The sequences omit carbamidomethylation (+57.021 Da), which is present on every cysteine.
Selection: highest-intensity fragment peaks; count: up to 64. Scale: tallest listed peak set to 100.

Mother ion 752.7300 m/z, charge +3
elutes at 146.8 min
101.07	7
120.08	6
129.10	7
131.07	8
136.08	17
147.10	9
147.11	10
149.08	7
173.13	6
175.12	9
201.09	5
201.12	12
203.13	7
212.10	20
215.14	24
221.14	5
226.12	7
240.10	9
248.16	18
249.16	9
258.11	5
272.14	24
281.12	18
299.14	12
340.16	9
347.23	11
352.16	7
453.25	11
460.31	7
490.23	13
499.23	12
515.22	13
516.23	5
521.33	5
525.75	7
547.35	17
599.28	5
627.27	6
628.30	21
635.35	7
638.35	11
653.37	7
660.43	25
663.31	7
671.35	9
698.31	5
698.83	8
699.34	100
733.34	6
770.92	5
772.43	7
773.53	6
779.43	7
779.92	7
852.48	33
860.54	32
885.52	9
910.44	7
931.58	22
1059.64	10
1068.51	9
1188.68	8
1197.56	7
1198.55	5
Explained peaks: imm. Q = 101.07, y1-H2O+ = 129.10, y1+ = 147.11, SI-CO internal = 173.13, AE internal = 201.09, SI internal = 201.12, PN internal = 212.10, EQ-H2O internal = 240.10, y2+ = 248.16, EQ internal = 258.11, b2+ = 272.14, PNS-H2O internal = 281.12, PNS internal = 299.14, y3+ = 347.23, y4+ = 460.31, b9-H2O++ = 490.23, b4+ = 515.22, b10-H2O++ = 525.75, y5+ = 547.35, b11++ = 599.28, PNSAEQ internal = 627.27, b5+ = 628.30, y6+ = 660.43, b12++ = 663.31, a6+ = 671.35, b13++ = 698.83, b6+ = 699.34, b14-H2O++ = 733.34, y15-NH3++ = 770.92, y15++ = 779.43, y15++ isotope = 779.92, y8+ = 860.54, b8+ = 910.44, y9+ = 931.58, y10+ = 1059.64, b10+ = 1068.51, y11+ = 1188.68, b11+ = 1197.56
First choice: RN[Deamidated]QDLAPNSAEQASILSLVTK (probable, 90%); alternatively RNQ[Deamidated]DLAPNSAEQASILSLVTK (outside chance, 10%)
The peaks do not settle the modification site.
Mods: deamidation on N2 | Elemental formula: C95H162N28O35 | Intensity explained: 68% | Protein: Interleukin enhancer-binding factor 2 (ILF2, Q12905) | Location: 60-80 | Species: Homo sapiens

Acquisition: The sample material stems from Homo sapiens. Recorded for this sample: material: prostate tissue, FFPE radical prostatectomy; method: Super-SILAC spike-in standard, Q Exactive; extract: whole cell protein extract, FASP digest, SAX fractionation. Peptides were produced with trypsin as the protease. Note that fragmentation was by HCD.